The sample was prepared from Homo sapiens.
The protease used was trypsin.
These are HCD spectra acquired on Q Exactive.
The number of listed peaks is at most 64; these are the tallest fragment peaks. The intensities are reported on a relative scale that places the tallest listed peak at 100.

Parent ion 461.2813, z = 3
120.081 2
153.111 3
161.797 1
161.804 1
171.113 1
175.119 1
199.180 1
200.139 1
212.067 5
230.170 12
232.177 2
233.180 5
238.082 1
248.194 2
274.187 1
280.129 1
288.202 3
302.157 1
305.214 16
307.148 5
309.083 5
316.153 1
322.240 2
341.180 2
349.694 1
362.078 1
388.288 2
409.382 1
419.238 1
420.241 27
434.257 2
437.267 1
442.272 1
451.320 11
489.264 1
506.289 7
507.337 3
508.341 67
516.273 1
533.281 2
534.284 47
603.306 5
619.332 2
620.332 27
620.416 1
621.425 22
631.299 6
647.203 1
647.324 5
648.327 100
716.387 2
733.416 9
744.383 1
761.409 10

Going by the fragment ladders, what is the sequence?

The neutral mass calculated from the precursor m/z 461.2813 and charge 3+ is 1380.822 Da.

y series | from C-terminus | start H2O + H+ (19.018):
y1 451.320: +432.302 = K(+304.21)
y2 508.341: +57.021 = G
y3 621.425: +113.084 = L/I
Interval from the last y ion to the full peptide (MH+): 760.40 = an open gap

Take a proton (1.007) as the start and read the b series from the N-terminus:
b1 420.241: +419.234 = D with the terminal +304.21
b2 534.284: +114.043 = N
b3 648.327: +114.043 = N
b4 761.409: +113.082 = L/I
(MH+ - H2O) less the final b ion: 602.41 = an open gap

Match: [TMTpro]-DNNLLGK[TMTpro], calculated mass 1380.822 Da. The masses do not tell L from I, so that choice is not read from the ladders.

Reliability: 99%
Explained peaks:
y1	451.320
y2	508.341
y3	621.425
b1	420.241
b2	534.284
b3	648.327
b4	761.409
b2-18	516.273
b3-17	631.299
b4-17	744.383
a2	506.289
a3	620.332
a4	733.416
LG internal	171.113
cleaved tag	305.214